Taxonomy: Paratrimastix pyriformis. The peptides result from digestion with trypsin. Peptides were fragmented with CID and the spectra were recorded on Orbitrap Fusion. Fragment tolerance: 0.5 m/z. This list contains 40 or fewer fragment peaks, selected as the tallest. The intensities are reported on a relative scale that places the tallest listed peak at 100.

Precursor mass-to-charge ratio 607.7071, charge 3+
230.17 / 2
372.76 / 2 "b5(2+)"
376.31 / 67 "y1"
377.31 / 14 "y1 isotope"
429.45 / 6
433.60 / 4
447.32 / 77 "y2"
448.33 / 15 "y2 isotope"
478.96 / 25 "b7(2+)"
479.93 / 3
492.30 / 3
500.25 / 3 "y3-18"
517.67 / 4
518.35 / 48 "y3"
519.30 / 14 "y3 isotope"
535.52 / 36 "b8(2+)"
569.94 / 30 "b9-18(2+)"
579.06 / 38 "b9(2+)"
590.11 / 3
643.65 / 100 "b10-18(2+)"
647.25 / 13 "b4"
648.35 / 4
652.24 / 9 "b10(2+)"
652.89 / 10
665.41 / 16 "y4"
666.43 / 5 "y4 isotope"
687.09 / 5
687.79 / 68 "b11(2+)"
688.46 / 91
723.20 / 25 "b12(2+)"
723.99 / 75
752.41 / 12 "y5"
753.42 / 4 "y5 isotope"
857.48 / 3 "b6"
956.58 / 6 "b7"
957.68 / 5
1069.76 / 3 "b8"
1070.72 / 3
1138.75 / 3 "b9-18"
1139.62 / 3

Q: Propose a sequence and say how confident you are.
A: {"[+229.1629]-NFGVPLVISFAAK[+229.1629]": "99%"}

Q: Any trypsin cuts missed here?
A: The peptide contains none.